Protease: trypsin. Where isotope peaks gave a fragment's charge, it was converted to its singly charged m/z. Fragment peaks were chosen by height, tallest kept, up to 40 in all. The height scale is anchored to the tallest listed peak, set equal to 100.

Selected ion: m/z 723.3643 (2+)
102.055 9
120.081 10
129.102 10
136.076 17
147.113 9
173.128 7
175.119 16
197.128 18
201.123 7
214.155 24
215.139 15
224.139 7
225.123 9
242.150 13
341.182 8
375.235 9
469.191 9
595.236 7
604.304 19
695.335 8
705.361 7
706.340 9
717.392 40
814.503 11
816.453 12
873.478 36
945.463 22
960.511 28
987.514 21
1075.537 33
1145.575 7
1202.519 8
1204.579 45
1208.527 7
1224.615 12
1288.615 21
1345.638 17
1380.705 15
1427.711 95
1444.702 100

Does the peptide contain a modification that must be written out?
No, none.

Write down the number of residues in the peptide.
13 residues.

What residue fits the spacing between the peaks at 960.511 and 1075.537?
With a residue mass of 115.027, aspartate (D) matches the gap of 115.026.

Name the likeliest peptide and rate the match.
QLEDSGVLNDSLR (confident, 99%)

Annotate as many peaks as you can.
102.055 -> imm(E), 175.119 -> y1, 214.155 -> a2, 224.139 -> b2-H2O, 225.123 -> b2-NH3, 242.150 -> b2, 375.235 -> y3, 469.191 -> b4-NH3, 604.304 -> y5, 717.392 -> y6, 816.453 -> y7, 873.478 -> y8, 960.511 -> y9, 1075.537 -> y10, 1204.579 -> y11

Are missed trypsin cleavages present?
None were missed.